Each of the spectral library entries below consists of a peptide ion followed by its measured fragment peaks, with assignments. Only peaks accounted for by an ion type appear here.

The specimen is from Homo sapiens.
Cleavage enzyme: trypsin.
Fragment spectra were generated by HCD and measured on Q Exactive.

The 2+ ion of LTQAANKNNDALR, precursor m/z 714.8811
101.071; 3836 "Imm-Q" | 175.119; 4663 "y1" | 187.144; 2143 "a2" | 197.128; 1686 "b2-H2O" | 200.102; 992 "internal QA" |
215.139; 1650 "b2" | 230.113; 1628 "internal TQ" | 271.140; 644 "internal QAA" | 288.203; 838 "y2" | 301.150; 1372 "internal TQA" |
325.187; 3281 "b3-H2O" | 343.197; 1496 "b3" | 359.239; 4422 "y3" | 372.186; 996 "internal TQAA" | 396.224; 747 "b4-H2O" |
414.233; 1669 "b4" | 467.261; 592 "b5-H2O" | 474.266; 628 "y4" | 485.271; 791 "b5" | 508.267; 1135 "y9^2" |
543.785; 1890 "y10^2" | 588.309; 1530 "y5" | 598.809; 3205 "y11-H2O^2" | 599.296; 4374 "y11-NH3^2" | 607.813; 3307 "y11^2" |
649.826; 1128 "y12-NH3^2" | 658.338; 6930 "y12^2" | 702.351; 6047 "y6" | 705.876; 2428 "precursor-H2O^2" | 706.367; 4674 "precursor-NH3^2" |
830.446; 4363 "y7" | 927.460; 1244 "y8-NH3" | 944.488; 9455 "y8" | 998.501; 1225 "y9-NH3" | 1015.524; 9999 "y9" |
1069.536; 1635 "y10-NH3" | 1070.525; 1241 "b10" | 1086.562; 9314 "y10" | 1197.594; 1602 "y11-NH3" | 1214.621; 3066 "y11"
Match confidence: 0.99